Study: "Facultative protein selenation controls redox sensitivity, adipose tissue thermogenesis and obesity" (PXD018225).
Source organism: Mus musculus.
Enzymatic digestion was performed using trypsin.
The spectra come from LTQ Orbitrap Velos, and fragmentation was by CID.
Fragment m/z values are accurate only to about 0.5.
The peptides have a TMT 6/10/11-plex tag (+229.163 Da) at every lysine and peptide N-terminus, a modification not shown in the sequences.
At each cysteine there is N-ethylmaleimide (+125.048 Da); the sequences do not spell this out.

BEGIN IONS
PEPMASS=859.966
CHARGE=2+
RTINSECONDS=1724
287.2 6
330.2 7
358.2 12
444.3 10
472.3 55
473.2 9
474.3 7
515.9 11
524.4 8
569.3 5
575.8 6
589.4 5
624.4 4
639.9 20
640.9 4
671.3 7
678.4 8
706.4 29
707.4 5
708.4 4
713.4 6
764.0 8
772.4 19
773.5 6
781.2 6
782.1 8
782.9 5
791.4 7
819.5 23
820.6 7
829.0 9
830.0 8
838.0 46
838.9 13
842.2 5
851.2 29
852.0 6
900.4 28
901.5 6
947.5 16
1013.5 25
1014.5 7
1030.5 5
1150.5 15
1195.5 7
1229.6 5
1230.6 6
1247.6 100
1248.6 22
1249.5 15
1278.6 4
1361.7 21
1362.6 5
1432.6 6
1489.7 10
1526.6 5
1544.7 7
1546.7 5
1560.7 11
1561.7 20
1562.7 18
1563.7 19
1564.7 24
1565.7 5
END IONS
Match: GANPHLQTFTFTR
ID confidence: confident, 99%
Backbone bonds with an ion: 10 of 12; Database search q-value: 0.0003; Protein: Extended synaptotagmin-1 (Esyt1, Q3U7R1); Protein positions: 161-173; Protein's organism: Mus musculus; Measured neutral mass: 1717.917 Da
Matched peaks: 287.2 (b1); 330.2 (a2); 358.2 (b2); 444.3 (a3); 472.3 (b3); 473.2 (b3+i); 569.3 (b4); 575.8 (y9^2); 624.4 (y10^2); 671.3 (y5); 678.4 (a5); 706.4 (b5); 707.4 (b5+i); 772.4 (y6); 773.5 (y6+i); 791.4 (a6); 819.5 (b6); 820.6 (b6+i); 851.2 (p-18^2); 900.4 (y7); 901.5 (y7+i); 947.5 (b7); 1013.5 (y8); 1014.5 (y8+i); 1030.5 (b8-18); 1150.5 (y9); 1195.5 (b9); 1229.6 (y10-18); 1230.6 (y10-17); 1247.6 (y10); 1248.6 (y10+i); 1278.6 (b10-18); 1361.7 (y11); 1362.6 (y11+i); 1432.6 (y12); 1544.7 (b12)